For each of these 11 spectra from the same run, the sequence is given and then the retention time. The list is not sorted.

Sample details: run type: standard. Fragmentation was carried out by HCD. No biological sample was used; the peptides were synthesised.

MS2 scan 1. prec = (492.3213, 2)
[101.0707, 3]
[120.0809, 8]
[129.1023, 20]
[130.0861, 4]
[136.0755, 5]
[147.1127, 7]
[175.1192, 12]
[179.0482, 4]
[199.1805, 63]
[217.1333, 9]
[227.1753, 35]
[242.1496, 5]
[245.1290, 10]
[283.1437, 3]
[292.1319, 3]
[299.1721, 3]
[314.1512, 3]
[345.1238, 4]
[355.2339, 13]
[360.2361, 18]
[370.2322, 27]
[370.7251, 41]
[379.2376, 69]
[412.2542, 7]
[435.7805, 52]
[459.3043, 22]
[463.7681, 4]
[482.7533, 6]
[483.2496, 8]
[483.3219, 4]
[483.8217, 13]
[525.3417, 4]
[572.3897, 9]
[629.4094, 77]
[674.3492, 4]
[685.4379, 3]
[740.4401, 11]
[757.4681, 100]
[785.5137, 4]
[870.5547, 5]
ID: LLQGLVGKR (confidence 0.99)
Assignments: y1 +R = 175.1192 | y3 +GK = 360.2361 | y4 +V = 459.3043 | y5 +L = 572.3897 | y6 +G = 629.4094 | y7 +Q = 757.4681 | y7++ = 379.2376 | y8 +L = 870.5547 | y8++ = 435.7805 | b2 +LL = 227.1753 | b3 +Q = 355.2339 | b4 +G = 412.2542 | b5 +L = 525.3417 | y7-NH3 = 740.4401 | y7-NH3++ = 370.7251 | a2 = 199.1805 | precursor-H2O++ = 483.3219 | internal LQ = 242.1496 | internal LQG = 299.1721 | Q immonium = 101.0707
Eluted at 28.8 min

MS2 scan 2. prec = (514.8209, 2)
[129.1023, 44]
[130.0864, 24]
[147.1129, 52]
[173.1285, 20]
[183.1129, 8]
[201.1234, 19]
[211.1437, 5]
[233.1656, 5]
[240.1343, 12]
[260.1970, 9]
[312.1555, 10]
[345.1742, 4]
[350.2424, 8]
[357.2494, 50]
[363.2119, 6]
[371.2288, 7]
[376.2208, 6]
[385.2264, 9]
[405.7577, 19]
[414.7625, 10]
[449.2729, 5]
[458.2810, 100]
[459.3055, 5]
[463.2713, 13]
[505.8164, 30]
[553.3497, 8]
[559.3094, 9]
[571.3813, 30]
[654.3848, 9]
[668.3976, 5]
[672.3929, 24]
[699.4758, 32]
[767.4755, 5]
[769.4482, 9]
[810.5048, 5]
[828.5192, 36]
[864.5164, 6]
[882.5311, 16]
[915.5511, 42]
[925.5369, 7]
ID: LSEKITPLK (confidence 0.98)
Assignments: y1 +K = 147.1129 | y2 +L = 260.1970 | y3 +P = 357.2494 | y5 +IT = 571.3813 | y6 +K = 699.4758 | y6++ = 350.2424 | y7 +E = 828.5192 | y7++ = 414.7625 | y8 +S = 915.5511 | y8++ = 458.2810 | b2 +LS = 201.1234 | b6 = 672.3929 | b7 +P = 769.4482 | b7++ = 385.2264 | b8 +L = 882.5311 | y1-H2O = 129.1023 | y1-NH3 = 130.0864 | y7-H2O = 810.5048 | y7-H2O++ = 405.7577 | y8-H2O++ = 449.2729 | b2-H2O = 183.1129 | b3-H2O = 312.1555 | b6-H2O = 654.3848 | b7-H2O++ = 376.2208 | b8-H2O = 864.5164 | a2 = 173.1285 | precursor-H2O++ = 505.8164 | internal PL = 211.1437 | internal SEK = 345.1742 | internal EKI = 371.2288
Eluted at 25.1 min

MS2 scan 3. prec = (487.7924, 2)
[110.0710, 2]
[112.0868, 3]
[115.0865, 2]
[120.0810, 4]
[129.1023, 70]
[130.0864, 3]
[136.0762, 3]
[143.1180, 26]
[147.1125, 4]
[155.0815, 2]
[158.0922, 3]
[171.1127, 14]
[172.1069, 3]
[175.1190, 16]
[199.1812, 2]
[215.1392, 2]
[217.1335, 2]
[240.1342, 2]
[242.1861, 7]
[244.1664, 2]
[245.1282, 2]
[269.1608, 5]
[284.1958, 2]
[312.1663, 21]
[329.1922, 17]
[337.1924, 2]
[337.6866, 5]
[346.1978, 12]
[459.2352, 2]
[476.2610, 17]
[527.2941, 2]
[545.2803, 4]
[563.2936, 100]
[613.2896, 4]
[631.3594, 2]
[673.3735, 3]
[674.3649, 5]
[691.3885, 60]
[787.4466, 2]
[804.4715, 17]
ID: GLIKSFPGR (confidence 0.99)
Assignments: y1 +R = 175.1190 | y3 +PG = 329.1922 | y4 +F = 476.2610 | y5 +S = 563.2936 | y6 +K = 691.3885 | y6++ = 346.1978 | y7 +I = 804.4715 | b2 +GL = 171.1127 | b3 +I = 284.1958 | y1-NH3 = 158.0922 | y3-NH3 = 312.1663 | y4-NH3 = 459.2352 | y5-H2O = 545.2803 | y6-H2O = 673.3735 | y6-NH3 = 674.3649 | y6-H2O++ = 337.1924 | y6-NH3++ = 337.6866 | y7-NH3 = 787.4466 | a2 = 143.1180 | internal PG = 155.0815 | internal FP-CO = 217.1335 | internal IK = 242.1861 | internal FP = 245.1282 | R-NH3 immonium = 112.0868 | F immonium = 120.0810
Eluted at 28.3 min

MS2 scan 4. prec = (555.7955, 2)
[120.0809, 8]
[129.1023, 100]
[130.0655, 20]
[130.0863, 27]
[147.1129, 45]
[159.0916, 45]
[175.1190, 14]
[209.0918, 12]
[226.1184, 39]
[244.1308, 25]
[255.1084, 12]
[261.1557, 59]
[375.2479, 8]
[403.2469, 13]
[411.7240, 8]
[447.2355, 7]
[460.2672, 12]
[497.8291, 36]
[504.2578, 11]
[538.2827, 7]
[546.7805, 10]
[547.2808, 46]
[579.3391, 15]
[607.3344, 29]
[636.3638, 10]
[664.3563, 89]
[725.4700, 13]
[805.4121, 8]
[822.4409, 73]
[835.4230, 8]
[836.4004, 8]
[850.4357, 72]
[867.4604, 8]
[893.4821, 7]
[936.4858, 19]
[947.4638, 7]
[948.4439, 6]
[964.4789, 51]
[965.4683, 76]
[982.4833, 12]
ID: RFVGFGWNK (confidence 0.99)
Assignments: y1 +K = 147.1129 | y2 +N = 261.1557 | y3 +W = 447.2355 | y4 +G = 504.2578 | b3 +RFV = 403.2469 | b4 +G = 460.2672 | b5 +F = 607.3344 | b6 +G = 664.3563 | b7 +W = 850.4357 | b8 +N = 964.4789 | y1-H2O = 129.1023 | y1-NH3 = 130.0863 | y2-NH3 = 244.1308 | a3 = 375.2479 | a5 = 579.3391 | a6 = 636.3638 | a7 = 822.4409 | a8 = 936.4858 | precursor-NH3++ = 547.2808 | F immonium = 120.0809 | W immonium = 159.0916
Eluted at 35.0 min

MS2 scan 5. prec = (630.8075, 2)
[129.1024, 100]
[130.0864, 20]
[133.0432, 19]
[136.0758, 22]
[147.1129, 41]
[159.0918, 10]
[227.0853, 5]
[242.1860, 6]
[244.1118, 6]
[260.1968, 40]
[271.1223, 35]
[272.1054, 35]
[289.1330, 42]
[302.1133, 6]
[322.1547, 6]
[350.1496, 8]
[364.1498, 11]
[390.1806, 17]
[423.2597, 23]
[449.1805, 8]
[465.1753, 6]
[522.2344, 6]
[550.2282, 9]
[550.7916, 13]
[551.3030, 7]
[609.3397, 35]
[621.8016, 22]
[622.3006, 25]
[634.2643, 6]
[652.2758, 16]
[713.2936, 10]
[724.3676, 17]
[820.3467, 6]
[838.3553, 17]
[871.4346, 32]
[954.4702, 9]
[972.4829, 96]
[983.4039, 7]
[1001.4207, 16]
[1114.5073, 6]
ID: C[+57.0215]KTFDWYLK (confidence 0.99)
Assignments: y1 +K = 147.1129 | y2 +L = 260.1968 | y3 +Y = 423.2597 | y4 +W = 609.3397 | y5 +D = 724.3676 | y6 +F = 871.4346 | y7 +T = 972.4829 | y8++ +K = 550.7916 | b2 +C[+57.0215]K = 289.1330 | b3 +T = 390.1806 | b5 +FD = 652.2758 | b6 +W = 838.3553 | b7 +Y = 1001.4207 | b8 +L = 1114.5073 | y1-H2O = 129.1024 | y1-NH3 = 130.0864 | y2-H2O = 242.1860 | y7-H2O = 954.4702 | b2-H2O = 271.1223 | b2-NH3 = 272.1054 | b5-H2O = 634.2643 | b6-H2O = 820.3467 | b7-H2O = 983.4039 | a1 = 133.0432 | precursor-H2O++ = 621.8016 | precursor-NH3++ = 622.3006 | internal DW = 302.1133 | internal WY-CO = 322.1547 | internal WY = 350.1496 | internal TFD = 364.1498 | internal FDW = 449.1805 | internal DWY = 465.1753 | internal TFDW = 550.2282 | Y immonium = 136.0758 | W immonium = 159.0918
Eluted at 37.3 min

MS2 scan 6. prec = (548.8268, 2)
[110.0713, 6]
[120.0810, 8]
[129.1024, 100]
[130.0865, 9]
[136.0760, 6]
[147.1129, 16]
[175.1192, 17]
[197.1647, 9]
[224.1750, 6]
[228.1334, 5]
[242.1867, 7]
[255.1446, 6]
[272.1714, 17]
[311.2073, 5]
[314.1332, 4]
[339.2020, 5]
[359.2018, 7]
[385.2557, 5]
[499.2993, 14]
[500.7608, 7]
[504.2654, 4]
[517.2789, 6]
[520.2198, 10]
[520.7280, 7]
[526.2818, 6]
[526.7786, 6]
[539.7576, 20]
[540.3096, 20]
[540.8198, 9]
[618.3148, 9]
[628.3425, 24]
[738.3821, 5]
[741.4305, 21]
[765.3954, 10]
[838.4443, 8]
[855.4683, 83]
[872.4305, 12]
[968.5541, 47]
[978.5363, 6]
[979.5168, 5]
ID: KLNLENIPR (confidence 0.99)
Assignments: y1 +R = 175.1192 | y2 +P = 272.1714 | y3 +I = 385.2557 | y4 +N = 499.2993 | y5 +E = 628.3425 | y6 +L = 741.4305 | y7 +N = 855.4683 | y8 +L = 968.5541 | b2 +KL = 242.1867 | y2-NH3 = 255.1446 | y7-NH3 = 838.4443 | b2-H2O = 224.1750 | b3-NH3 = 339.2020 | precursor-NH3++ = 540.3096 | internal LN = 228.1334
Eluted at 29.2 min

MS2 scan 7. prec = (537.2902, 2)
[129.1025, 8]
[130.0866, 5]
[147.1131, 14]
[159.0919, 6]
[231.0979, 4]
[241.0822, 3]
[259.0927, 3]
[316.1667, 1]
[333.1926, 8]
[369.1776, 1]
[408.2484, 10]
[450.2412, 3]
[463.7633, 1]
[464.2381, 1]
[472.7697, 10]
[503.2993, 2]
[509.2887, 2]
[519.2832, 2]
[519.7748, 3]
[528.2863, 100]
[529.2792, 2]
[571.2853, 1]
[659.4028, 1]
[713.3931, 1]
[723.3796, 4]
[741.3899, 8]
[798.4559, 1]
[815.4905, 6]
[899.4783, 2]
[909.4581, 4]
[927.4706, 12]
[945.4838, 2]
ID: EEGVRGLWK (confidence 0.99)
Assignments: y1 +K = 147.1131 | y2 +W = 333.1926 | y4 +GL = 503.2993 | y5 +R = 659.4028 | y7 +GV = 815.4905 | y7++ = 408.2484 | y8++ +E = 472.7697 | b2 +EE = 259.0927 | b5 +GVR = 571.2853 | b7 +GL = 741.3899 | b8 +W = 927.4706 | b8++ = 464.2381 | y1-H2O = 129.1025 | y1-NH3 = 130.0866 | y2-NH3 = 316.1667 | y7-NH3 = 798.4559 | y8-H2O++ = 463.7633 | b2-H2O = 241.0822 | b7-H2O = 723.3796 | b8-H2O = 909.4581 | a2 = 231.0979 | a7 = 713.3931 | a8 = 899.4783 | precursor-H2O++ = 528.2863 | W immonium = 159.0919
Eluted at 28.8 min

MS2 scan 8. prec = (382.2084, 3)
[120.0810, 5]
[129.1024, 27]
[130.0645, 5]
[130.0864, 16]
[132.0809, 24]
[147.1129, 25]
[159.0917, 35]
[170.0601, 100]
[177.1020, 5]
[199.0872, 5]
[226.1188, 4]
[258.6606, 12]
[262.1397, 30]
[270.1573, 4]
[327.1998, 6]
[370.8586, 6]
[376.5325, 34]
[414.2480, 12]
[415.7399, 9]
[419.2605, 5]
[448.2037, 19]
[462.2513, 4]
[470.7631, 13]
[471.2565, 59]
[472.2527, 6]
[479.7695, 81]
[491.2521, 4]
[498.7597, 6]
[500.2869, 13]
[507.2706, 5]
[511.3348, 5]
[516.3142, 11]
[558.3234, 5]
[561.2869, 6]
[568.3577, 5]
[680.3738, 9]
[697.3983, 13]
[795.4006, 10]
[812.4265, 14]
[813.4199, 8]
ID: WQRLLGEDK (confidence 0.99)
Assignments: y1 +K = 147.1129 | y2 +D = 262.1397 | y4 +GE = 448.2037 | y5 +L = 561.2869 | y7++ +RL = 415.7399 | y8++ +Q = 479.7695 | y1-H2O = 129.1024 | y1-NH3 = 130.0864 | y8-H2O++ = 470.7631 | y8-NH3++ = 471.2565 | precursor-NH3+++ = 376.5325 | internal QRLL = 511.3348 | W immonium = 159.0917
Eluted at 27.0 min

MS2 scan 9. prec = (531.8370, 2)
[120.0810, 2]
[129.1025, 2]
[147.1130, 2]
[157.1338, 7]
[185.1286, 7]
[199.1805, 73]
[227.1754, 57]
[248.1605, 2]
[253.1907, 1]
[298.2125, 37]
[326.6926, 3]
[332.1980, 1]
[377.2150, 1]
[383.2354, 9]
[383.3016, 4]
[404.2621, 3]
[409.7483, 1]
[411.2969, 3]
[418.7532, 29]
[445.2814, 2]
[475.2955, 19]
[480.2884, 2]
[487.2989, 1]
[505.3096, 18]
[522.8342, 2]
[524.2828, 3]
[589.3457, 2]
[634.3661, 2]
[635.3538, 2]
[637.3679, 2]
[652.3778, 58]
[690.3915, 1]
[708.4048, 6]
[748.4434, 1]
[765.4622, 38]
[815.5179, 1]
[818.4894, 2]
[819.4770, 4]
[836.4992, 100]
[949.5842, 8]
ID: LLALFTRTK (confidence 0.99)
Assignments: y1 +K = 147.1130 | y2 +T = 248.1605 | y3 +R = 404.2621 | y4 +T = 505.3096 | y5 +F = 652.3778 | y5++ = 326.6926 | y6 +L = 765.4622 | y6++ = 383.2354 | y7 +A = 836.4992 | y7++ = 418.7532 | y8 +L = 949.5842 | y8++ = 475.2955 | b2 +LL = 227.1754 | b3 +A = 298.2125 | b4 +L = 411.2969 | b7 +FTR = 815.5179 | y1-H2O = 129.1025 | y4-H2O = 487.2989 | y5-H2O = 634.3661 | y5-NH3 = 635.3538 | y7-H2O = 818.4894 | y7-NH3 = 819.4770 | y7-H2O++ = 409.7483 | a2 = 199.1805 | a4 = 383.3016 | precursor-H2O++ = 522.8342 | internal LA-CO = 157.1338 | internal LA = 185.1286 | internal ALF = 332.1980 | internal LALF = 445.2814 | F immonium = 120.0810
Eluted at 37.9 min

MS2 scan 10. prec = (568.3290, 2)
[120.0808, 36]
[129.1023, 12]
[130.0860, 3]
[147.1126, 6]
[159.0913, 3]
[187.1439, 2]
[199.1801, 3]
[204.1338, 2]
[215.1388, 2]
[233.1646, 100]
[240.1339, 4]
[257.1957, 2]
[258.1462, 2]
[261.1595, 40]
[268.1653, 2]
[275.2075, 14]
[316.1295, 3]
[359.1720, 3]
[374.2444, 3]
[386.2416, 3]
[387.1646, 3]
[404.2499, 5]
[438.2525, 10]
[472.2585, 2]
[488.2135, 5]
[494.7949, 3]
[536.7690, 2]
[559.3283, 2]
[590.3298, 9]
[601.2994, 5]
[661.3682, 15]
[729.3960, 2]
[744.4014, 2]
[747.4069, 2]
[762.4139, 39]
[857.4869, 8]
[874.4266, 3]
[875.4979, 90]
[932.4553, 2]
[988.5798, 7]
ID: FILTAWEKK (confidence 0.99)
Assignments: y1 +K = 147.1126 | y2 +K = 275.2075 | y3 +E = 404.2499 | y4 +W = 590.3298 | y5 +A = 661.3682 | y6 +T = 762.4139 | y7 +L = 875.4979 | y7++ = 438.2525 | y8 +I = 988.5798 | y8++ = 494.7949 | b2 +FI = 261.1595 | b3 +L = 374.2444 | y1-H2O = 129.1023 | y1-NH3 = 130.0860 | y2-H2O = 257.1957 | y3-H2O = 386.2416 | y6-H2O = 744.4014 | y7-H2O = 857.4869 | a2 = 233.1646 | precursor-H2O++ = 559.3283 | internal LT-CO = 187.1439 | internal LT = 215.1388 | internal EK-H2O = 240.1339 | internal EK = 258.1462 | internal WE = 316.1295 | internal TAW = 359.1720 | internal AWE = 387.1646 | internal LTAW = 472.2585 | internal TAWE = 488.2135 | F immonium = 120.0808 | W immonium = 159.0913
Eluted at 38.6 min

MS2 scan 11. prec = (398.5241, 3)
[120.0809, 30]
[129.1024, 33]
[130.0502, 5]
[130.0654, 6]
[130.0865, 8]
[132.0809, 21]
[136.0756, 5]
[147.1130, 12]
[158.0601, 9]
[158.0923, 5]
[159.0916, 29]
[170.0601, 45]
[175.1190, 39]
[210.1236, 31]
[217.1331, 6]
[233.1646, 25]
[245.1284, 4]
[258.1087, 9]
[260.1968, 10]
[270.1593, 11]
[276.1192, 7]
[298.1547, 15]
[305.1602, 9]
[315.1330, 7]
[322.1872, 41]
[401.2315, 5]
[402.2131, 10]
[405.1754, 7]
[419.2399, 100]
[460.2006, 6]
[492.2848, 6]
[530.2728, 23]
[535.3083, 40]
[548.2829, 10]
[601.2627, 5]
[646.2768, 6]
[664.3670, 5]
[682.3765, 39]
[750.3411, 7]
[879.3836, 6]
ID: WKESDEPFR (confidence 0.99)
Assignments: y1 +R = 175.1190 | y2 +F = 322.1872 | y3 +P = 419.2399 | y3++ = 210.1236 | y4 +E = 548.2829 | y6 +SD = 750.3411 | y7 +E = 879.3836 | b2++ +WK = 158.0923 | b5 +ESD = 646.2768 | y2-NH3 = 305.1602 | y3-H2O = 401.2315 | y3-NH3 = 402.2131 | y4-H2O = 530.2728 | b2-NH3 = 298.1547 | b5-NH3++ = 315.1330 | internal PF-CO = 217.1331 | internal PF = 245.1284 | internal KESD = 460.2006 | F immonium = 120.0809 | W immonium = 159.0916
Eluted at 26.3 min